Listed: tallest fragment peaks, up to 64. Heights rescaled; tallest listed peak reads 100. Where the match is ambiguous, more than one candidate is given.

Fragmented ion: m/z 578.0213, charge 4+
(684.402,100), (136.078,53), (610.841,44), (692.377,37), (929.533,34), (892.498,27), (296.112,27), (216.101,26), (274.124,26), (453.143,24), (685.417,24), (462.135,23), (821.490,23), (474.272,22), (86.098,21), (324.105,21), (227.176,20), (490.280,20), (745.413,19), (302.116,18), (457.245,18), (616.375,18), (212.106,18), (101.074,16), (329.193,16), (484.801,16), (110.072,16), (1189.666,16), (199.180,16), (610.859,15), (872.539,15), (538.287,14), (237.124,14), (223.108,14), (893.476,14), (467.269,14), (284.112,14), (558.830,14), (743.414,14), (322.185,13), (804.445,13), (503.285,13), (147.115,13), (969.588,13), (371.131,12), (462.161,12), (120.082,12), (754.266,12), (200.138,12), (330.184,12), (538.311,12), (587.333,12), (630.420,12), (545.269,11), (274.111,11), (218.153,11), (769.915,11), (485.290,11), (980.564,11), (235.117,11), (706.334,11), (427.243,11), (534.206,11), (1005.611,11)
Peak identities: 147.115: y1 +K | 218.153: y2 +A | 474.272: y4 +QQ | 684.402: y6 +PI | 892.498: y8 +AH | 1005.611: y9 +L | 610.841: y11++ +SQ | 692.377: y12++ +Y | 302.116: b2 +DW | 754.266: b5 +C[+57.0215]YE | 457.245: y4-NH3 | 804.445: y7-NH3 | 769.915: y14-NH3++ | 274.124: a2 | 86.098: imm. L/I | 110.072: imm. H | 136.078: imm. Y
Match: DWC[+57.0215]YEATYSQLAHPIQQAK (confidence 90%)
Modified residues: carbamidomethylation on C3
Formula: C103H149N27O32S
Theoretical neutral mass: 2308.0583 Da
Intensity explained: 38%
Backbone bonds with an ion: 10 of 18
From protein: Mitochondrial import inner membrane translocase subunit TIM44 (TIMM44, O43615)
Position in protein: 341-359
Neutral mass: 2308.056 Da
Order taken from the database: D1-W2, C3-E5, A6-T7, S9-Q10, A12-H13, P14-I15

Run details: The sample comes from Homo sapiens. Experimental condition: material: induced pluripotent stem cells; strain: 32R1-P32. The protease here was trypsin. What were the spectra measured on? TripleTOF 5600.